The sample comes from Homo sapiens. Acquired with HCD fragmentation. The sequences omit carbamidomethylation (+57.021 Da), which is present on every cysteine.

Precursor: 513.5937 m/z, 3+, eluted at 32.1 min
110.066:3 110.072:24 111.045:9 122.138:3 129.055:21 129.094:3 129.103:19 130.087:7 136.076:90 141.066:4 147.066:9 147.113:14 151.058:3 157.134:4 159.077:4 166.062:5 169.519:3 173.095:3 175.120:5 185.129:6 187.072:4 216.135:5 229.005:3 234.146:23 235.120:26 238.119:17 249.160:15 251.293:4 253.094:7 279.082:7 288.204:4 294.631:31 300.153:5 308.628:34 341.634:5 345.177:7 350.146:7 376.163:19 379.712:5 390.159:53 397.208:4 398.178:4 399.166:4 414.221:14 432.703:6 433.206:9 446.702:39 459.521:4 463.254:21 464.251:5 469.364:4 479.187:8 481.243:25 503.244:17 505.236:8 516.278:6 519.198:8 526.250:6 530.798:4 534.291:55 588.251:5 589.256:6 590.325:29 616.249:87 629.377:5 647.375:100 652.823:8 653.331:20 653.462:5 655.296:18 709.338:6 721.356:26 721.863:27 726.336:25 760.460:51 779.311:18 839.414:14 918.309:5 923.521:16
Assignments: 110.072: immonium H | 129.103: y1-H2O | 130.087: y1-NH3 | 136.076: immonium Y | 147.113: y1 | 157.134: int(LA-CO) | 173.095: y3-NH3++ | 185.129: int(LA) | 216.135: y2-H2O | 234.146: y2 | 235.120: b2 | 253.094: int(HD) | 308.628: b5++ | 345.177: y3-NH3 | 350.146: b3 | 390.159: b6++ | 446.702: b7++ | 463.254: y4 | 479.187: b4 | 481.243: y12+++ | 503.244: b8++ | 516.278: y5-H2O | 519.198: int(HDEH) | 530.798: y9++ | 534.291: y5 | 588.251: a5 | 616.249: b5 | 647.375: y6 | 652.823: y11++ | 721.356: y12++ | 721.863: y12++ M+1 | 760.460: y7 | 779.311: b6 | 923.521: y8
Plausible peptides: {"PHDEHYLLATQSK": "secure, 99%"}
Modified residues: none
Precursor mass error: +4.4 ppm
Explained intensity: 69%
Cleavages seen: 11 of 12
Observed mass: 1537.759 Da